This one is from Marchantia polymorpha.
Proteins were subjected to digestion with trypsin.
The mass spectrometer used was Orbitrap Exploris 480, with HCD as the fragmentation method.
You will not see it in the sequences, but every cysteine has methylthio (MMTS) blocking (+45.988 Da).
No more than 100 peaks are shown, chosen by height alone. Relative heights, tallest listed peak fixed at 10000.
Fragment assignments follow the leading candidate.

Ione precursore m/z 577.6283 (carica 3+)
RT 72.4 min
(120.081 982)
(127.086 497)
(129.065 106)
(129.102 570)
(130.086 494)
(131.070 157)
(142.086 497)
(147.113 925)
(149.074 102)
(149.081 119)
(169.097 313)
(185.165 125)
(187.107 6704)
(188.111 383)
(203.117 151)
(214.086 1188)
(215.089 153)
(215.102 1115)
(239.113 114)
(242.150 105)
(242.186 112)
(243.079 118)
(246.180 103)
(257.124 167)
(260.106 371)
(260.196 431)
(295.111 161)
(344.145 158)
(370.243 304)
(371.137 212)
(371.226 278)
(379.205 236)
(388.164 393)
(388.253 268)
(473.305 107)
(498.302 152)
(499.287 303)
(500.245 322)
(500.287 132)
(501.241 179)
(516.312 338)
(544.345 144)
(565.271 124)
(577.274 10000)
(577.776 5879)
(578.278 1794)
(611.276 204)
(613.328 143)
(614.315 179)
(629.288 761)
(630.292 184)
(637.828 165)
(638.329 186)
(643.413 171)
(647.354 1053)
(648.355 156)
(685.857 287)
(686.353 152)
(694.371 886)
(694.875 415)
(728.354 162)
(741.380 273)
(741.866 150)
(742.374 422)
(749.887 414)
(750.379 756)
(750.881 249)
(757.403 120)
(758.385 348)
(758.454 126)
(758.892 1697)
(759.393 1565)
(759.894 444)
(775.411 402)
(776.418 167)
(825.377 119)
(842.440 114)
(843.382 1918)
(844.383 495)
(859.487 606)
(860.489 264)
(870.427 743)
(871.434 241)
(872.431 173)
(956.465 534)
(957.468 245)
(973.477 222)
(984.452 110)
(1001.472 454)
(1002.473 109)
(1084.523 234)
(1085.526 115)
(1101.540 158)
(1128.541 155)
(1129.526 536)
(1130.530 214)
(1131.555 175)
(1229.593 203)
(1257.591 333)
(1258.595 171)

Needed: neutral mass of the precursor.
The expression (m/z − 1.00728) × 3 evaluates to 1729.863 Da.

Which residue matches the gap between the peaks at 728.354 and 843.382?
The gap equals 115.028 and corresponds to aspartate (D), which has a residue mass of 115.027.

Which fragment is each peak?
y1 = 147.11; y2 = 260.20; y3 = 388.25; y4 = 516.31; y5 = 647.35; y6 = 775.41; y10^2 = 637.83; y11^2 = 694.37; y12^2 = 758.89; b2 = 215.10; b3 = 344.15; b5 = 613.33; b6 = 728.35; b7 = 843.38; b8 = 956.47; b9 = 1084.52; y1-18 = 129.10; y1-17 = 130.09; y2-18 = 242.19; y3-18 = 370.24; y3-17 = 371.23; y4-18 = 498.30; y4-17 = 499.29; y6-17 = 758.39; y11-17^2 = 685.86; y12-18^2 = 749.89; y12-17^2 = 750.38; b7-18 = 825.38; a2 = 187.11; int(IQ) = 242.15; int(QQ) = 257.12; int(QM) = 260.11; int(QMQ) = 388.16; int(IRDD) = 500.25; a2+i = 188.11; y4-17+i = 500.29; y10^2+i = 638.33; y5+i = 648.36; y11-17^2+i = 686.35; y11^2+i = 694.88; y12-17^2+i = 750.88; y12^2+i = 759.39; y12^2+2i = 759.89; y6+i = 776.42; b7+i = 844.38; b8+i = 957.47; b9+i = 1085.53

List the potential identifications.
DVEIRDDIQMQQLK - very strong